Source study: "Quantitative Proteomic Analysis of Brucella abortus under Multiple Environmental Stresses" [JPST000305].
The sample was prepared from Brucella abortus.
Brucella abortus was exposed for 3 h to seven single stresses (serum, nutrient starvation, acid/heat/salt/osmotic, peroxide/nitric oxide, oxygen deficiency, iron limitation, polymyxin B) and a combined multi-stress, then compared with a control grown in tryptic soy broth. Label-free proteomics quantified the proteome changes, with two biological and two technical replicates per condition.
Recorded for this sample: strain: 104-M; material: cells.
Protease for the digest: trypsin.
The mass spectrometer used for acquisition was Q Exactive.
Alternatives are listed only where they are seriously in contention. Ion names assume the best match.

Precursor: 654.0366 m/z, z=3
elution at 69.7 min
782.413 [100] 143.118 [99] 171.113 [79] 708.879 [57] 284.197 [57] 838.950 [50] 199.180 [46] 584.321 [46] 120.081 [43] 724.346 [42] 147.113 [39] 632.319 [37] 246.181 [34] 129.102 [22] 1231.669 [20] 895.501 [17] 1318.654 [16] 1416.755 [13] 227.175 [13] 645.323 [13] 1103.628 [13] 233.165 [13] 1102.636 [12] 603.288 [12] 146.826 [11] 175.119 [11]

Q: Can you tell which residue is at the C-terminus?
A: Lysine, i.e. K.

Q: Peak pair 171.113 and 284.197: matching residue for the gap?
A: A gap of 113.084 fits leucine or isoleucine (L/I), residue mass 113.084.

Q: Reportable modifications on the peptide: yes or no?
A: Nope.

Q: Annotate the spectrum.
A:
147.113,y1
246.181,y2
1102.636,y9
1231.669,y10
1416.755,y12
708.879,y12++
782.413,y13++
838.950,y14++
895.501,y15++
171.113,b2
284.197,b3
129.102,y1-H2O
143.118,a2
199.180,IL-CO internal
227.175,IL internal
120.081,imm(F)

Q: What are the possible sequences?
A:
1. AVILFGQESDKLWNIVK - confident

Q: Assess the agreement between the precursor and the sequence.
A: The error is +2.6 ppm relative to the theoretical m/z of 654.0349.

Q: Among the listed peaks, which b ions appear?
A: b2 and b3.

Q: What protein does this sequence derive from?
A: Nitroreductase domain-containing protein (BruAb2_0725, Q577Q3), residues 51 to 67.

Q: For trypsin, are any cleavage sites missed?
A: Missed after K11; count 1.